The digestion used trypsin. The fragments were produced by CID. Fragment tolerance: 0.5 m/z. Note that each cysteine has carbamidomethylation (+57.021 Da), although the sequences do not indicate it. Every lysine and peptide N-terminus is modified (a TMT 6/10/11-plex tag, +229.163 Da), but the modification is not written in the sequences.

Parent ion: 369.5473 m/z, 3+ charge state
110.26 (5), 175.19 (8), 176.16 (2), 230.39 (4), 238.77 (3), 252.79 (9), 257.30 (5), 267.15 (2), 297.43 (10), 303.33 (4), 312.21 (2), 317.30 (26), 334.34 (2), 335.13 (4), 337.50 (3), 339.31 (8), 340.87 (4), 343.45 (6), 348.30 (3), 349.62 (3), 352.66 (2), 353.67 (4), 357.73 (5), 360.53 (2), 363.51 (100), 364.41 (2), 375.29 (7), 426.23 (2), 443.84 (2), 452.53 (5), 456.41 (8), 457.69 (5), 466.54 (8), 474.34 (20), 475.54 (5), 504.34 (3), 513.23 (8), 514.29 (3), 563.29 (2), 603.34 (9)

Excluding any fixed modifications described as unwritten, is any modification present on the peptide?
None.

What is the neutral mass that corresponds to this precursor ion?
By the relation M = (m/z − 1.00728) × 3, M is 1105.620 Da.

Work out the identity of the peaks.
175.19 is y1+ | 375.29 is y3+ | 474.34 is y4+ | 603.34 is y5+ | 504.34 is b2+ | 252.79 is b2++ | 317.30 is b3++ | 456.41 is y4-H2O+ | 339.31 is a1+ | 363.51 is parent-H2O+++ | 110.26 is immonium H | 475.54 is y4+ 13C

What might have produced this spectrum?
HHEVSIR - 85%; else other - 15%

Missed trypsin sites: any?
No missed sites.

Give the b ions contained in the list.
b2 and b3.

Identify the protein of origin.
Nuclear pore membrane glycoprotein 210 (Nup210, Q9QY81), residues 1226 to 1232.

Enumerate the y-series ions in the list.
y1, y3, y4 and y5.